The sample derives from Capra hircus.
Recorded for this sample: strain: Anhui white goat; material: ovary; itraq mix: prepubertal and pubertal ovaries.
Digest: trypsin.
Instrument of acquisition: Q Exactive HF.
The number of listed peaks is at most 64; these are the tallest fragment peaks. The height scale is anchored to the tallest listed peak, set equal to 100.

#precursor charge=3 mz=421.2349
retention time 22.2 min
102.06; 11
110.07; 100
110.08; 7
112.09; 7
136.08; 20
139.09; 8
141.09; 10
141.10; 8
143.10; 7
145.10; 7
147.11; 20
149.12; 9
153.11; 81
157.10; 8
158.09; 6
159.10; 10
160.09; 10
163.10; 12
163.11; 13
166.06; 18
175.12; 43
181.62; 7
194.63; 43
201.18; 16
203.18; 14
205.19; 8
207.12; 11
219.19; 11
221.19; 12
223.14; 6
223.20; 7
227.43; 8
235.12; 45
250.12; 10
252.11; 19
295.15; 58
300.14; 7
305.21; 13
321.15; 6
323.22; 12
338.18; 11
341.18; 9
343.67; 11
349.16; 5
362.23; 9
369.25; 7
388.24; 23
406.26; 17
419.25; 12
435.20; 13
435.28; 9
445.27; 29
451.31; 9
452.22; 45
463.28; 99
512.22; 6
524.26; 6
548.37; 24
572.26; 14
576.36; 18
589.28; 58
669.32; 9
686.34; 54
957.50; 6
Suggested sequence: (+304.21)-TGLPHNYR 0.99
Backbone bonds with an ion: 7 of 7
From protein: Interferon-induced, double-stranded RNA-activated protein kinase (EIF2AK2, A0A452EV64)
Peak labels: 110.07 (imm. H); 112.09 (imm. R-NH3); 136.08 (imm. Y); 158.09 (y1-NH3); 175.12 (y1); 207.12 (int(PH-CO)); 235.12 (int(PH)); 252.11 (int(HN)); 295.15 (y4^2); 321.15 (y2-NH3); 338.18 (y2); 343.67 (y5^2); 349.16 (int(PHN)); 406.26 (b1); 435.20 (y3-NH3); 435.28 (a2); 445.27 (b2-H2O); 452.22 (y3); 463.28 (b2); 512.22 (int(PHNY)); 548.37 (a3); 572.26 (y4-NH3); 576.36 (b3); 589.28 (y4); 669.32 (y5-NH3); 686.34 (y5)